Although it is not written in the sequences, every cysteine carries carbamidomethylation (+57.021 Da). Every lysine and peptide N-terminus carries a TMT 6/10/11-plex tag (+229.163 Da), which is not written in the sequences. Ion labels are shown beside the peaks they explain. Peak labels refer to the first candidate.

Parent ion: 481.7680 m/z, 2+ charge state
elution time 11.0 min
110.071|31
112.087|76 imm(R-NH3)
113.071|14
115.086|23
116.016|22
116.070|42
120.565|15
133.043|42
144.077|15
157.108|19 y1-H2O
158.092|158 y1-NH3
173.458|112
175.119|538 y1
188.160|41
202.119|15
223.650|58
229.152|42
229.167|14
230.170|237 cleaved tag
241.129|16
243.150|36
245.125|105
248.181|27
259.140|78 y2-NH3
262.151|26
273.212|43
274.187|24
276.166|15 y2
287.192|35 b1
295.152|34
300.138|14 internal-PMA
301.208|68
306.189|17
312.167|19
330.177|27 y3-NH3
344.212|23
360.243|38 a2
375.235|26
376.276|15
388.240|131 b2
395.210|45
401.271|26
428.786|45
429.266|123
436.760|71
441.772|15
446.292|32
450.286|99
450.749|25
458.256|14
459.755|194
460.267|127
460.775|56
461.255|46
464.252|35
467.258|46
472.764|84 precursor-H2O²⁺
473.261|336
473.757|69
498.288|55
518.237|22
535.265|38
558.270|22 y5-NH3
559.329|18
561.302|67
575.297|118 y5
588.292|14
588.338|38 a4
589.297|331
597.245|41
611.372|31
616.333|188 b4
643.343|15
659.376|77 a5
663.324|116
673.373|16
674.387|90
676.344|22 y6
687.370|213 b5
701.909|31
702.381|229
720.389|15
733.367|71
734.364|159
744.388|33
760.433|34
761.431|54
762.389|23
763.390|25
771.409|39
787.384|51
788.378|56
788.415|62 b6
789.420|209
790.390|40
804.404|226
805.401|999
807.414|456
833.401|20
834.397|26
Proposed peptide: GTPMATR
Conf.: 90%
Calculated mass: 961.5218 Da; Mass error: -0.4 ppm; Intensity explained: 27%; Bond coverage: 5 of 6; Protein match: Nuclear pore complex protein Nup133 (NUP133, Q8WUM0); Order taken from the database: P3-M4

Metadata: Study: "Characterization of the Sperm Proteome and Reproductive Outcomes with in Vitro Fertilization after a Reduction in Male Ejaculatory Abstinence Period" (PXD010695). This sample is of Homo sapiens origin. Sample conditions: material: sperm from semen; clinical group: normal. The peptides result from digestion with trypsin. MS2 spectra: HCD, acquired on Orbitrap Fusion.